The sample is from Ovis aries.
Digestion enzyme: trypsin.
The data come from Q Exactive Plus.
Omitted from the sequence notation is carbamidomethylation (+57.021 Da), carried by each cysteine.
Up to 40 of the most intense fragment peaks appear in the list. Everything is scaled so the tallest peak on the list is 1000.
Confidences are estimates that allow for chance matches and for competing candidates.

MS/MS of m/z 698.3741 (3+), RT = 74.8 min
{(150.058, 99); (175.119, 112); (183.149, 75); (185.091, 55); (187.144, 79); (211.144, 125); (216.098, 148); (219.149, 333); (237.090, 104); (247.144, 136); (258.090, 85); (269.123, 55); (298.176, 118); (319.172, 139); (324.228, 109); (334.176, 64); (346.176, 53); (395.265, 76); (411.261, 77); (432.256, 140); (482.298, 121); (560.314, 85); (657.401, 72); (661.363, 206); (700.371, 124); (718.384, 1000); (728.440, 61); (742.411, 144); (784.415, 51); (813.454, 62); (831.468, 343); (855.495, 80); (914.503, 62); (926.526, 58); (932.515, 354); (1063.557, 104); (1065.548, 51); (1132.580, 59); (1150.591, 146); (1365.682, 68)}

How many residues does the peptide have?
20 residues long.

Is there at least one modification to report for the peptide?
None to report.

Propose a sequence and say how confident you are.
#1 FVSPLLASQSMTIGTQIGSR (confidence 0.99)

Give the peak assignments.
175.119: y1
183.149: internal PL-CO
185.091: internal SP
211.144: internal PL
216.098: internal SQ
219.149: a2
247.144: b2
298.176: internal SPL
319.172: y3
324.228: internal PLL
334.176: b3
395.265: internal PLLA
411.261: internal SPLL
432.256: y4
482.298: internal PLLAS
560.314: y5
657.401: b6
661.363: y6
700.371: y7-H2O
718.384: y7
728.440: b7
813.454: y8-H2O
831.468: y8
914.503: y9-H2O
932.515: y9
1063.557: y10
1132.580: y11-H2O
1150.591: y11
1365.682: y13